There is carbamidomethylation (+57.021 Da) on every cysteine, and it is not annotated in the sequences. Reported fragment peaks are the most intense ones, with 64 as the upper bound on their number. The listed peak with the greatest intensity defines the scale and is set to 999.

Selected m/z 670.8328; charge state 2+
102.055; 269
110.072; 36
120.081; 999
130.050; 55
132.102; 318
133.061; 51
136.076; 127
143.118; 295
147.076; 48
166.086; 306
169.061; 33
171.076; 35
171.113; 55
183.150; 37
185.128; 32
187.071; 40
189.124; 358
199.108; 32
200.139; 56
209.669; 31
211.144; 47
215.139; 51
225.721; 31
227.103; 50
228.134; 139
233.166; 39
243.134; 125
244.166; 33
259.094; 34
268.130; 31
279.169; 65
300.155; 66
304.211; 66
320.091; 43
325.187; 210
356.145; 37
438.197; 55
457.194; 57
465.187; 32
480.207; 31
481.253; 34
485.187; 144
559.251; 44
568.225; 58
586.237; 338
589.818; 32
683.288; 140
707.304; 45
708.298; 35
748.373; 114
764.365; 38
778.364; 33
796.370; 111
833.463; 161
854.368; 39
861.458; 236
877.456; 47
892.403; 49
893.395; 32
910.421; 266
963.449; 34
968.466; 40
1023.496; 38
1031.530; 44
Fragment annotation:
y1 132.102
y2 189.124
b2 199.108
b4 457.194
b5 586.237
b6 683.288
b7 796.370
b8 910.421
b9 1023.496
b5-H2O 568.225
b7-H2O 778.364
b8-H2O 892.403
b8-NH3 893.395
a2 171.113
a3 300.155
int. PLN 325.187
int. PEE 356.145
int. PEEE 485.187
imm E 102.055
Candidates:
* TPEEEPLNLEGL (very strong, 99%)
Mods: none
Chemical formula: C58H93N13O23
Calculated monoisotopic mass: 1339.6507 Da
Precursor error: +0.2 ppm
Backbone bonds with an ion: 9 of 11
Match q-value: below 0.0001
Protein: Tensin-1 (TNS1, Q9HBL0)
Species: Homo sapiens
Neutral mass: 1339.651 Da
Cleavage: one end was not made by the enzyme

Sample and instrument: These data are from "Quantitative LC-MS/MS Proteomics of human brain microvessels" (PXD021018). The material is from Homo sapiens. The proteins were cleaved with trypsin. Instrument = Q Exactive HF; fragmentation = HCD.